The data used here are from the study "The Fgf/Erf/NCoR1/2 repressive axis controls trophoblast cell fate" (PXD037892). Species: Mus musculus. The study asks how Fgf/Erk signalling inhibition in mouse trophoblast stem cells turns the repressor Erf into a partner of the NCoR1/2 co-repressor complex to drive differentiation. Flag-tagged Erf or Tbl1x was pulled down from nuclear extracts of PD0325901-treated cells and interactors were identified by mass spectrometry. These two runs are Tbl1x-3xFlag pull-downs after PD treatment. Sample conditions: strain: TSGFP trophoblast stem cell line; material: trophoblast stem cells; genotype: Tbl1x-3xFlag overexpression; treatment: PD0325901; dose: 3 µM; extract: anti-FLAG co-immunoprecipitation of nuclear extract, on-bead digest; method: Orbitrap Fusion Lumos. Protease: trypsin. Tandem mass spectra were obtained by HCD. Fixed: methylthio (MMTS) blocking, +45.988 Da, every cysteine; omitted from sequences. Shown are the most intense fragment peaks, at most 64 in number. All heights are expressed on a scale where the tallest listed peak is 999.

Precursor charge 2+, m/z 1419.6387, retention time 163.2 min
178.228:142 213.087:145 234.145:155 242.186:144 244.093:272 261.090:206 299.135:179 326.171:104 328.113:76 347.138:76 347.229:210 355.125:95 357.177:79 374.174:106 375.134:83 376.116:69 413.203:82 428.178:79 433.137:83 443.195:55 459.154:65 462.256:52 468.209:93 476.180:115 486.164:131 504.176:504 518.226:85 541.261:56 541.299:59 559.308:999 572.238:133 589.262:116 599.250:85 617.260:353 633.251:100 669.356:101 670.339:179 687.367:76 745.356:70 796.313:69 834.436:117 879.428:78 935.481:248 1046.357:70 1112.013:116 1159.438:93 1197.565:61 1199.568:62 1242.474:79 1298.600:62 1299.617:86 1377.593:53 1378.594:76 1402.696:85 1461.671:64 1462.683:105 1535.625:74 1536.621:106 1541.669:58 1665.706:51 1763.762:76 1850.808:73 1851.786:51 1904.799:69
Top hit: AGDMELKPFSGEDYTCITFQPDLSK - 0.99
Modifications: only the fixed ones
Elemental formula: C124H188N28O42S3
Monoisotopic mass: 2837.2598 Da
Share of listed intensity explained: 70%
Bonds covered: 15 of 24
From protein: DNA topoisomerase 2-alpha (Top2a, Q01320)
Residues: 200-224
Precursor neutral mass: 2837.263 Da
Residues whose order the peaks leave open: A1-D3, P8-D13, C16-I17, S24-K25
Labelled peaks: 213.087 [int(PD)] | 234.145 [y2] | 242.186 [int(LK)] | 244.093 [b3] | 261.090 [int(ME)] | 326.171 [int(PDL)] | 347.138 [a4] | 347.229 [y3] | 374.174 [int(MEL)] | 375.134 [b4] | 376.116 [int(DME)] | 413.203 [int(PDLS)] | 433.137 [int(GDME)] | 462.256 [y4] | 476.180 [a5] | 486.164 [b5-H2O] | 504.176 [b5] | 518.226 [int(PFSGE)] | 541.299 [y5-H2O] | 559.308 [y5] | 589.262 [a6] | 599.250 [b6-H2O] | 617.260 [b6] | 633.251 [int(PFSGED)] | 669.356 [y6-H2O] | 670.339 [y6-NH3] | 687.367 [y6] | 745.356 [b7] | 834.436 [y7] | 935.481 [y8] | 1197.565 [y10] | 1298.600 [y11] | 1377.593 [b13] | 1378.594 [b13 13C] | 1461.671 [y12] | 1462.683 [y12 13C]